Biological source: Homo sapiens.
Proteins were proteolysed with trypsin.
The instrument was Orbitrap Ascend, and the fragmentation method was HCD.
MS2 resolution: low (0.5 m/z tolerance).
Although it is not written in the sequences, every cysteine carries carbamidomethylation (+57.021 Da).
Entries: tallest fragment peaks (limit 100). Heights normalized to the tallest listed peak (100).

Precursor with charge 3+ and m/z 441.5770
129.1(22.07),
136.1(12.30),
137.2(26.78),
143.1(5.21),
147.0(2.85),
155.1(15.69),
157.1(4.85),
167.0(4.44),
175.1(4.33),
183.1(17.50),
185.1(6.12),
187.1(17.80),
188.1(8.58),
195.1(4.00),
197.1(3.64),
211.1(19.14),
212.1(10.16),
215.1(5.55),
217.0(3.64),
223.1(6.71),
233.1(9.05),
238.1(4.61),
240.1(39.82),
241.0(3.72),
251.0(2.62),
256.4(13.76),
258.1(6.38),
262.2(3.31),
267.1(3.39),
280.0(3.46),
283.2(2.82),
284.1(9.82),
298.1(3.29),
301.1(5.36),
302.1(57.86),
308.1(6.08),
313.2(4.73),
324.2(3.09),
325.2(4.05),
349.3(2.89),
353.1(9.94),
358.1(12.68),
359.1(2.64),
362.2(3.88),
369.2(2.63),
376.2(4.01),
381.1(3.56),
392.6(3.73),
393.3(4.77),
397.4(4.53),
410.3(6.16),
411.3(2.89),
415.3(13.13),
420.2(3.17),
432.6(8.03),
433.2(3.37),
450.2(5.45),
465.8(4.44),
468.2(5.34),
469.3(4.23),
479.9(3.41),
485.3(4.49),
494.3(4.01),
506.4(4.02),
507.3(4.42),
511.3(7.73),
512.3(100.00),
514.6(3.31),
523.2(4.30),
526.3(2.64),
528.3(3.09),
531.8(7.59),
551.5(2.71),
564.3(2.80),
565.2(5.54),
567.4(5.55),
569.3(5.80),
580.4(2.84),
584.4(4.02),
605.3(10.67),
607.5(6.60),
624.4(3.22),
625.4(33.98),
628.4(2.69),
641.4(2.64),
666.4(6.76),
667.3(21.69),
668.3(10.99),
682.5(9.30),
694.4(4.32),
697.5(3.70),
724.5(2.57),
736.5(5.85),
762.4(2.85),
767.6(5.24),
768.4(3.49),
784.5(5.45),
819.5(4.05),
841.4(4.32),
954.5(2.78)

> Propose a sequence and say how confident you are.
LFNEHIEALTK(+8.01) [very high]

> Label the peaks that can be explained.
137.2  y_1-H2O
155.1  y_1
233.1  a_2
256.4  y_2
358.1  b_3-NH3
359.1  b_3-NH3 13C
569.3  y_5
605.3  y_10²⁺
641.4  b_5
682.5  y_6
819.5  y_7
954.5  b_8

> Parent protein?
Transcription elongation regulator 1 (TCERG1, O14776), residues 945 to 955.

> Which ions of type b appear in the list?
b5 and b8.

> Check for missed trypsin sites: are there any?
Missed sites: 0.

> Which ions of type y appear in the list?
y1, y2, y5, y6, y7 and y10.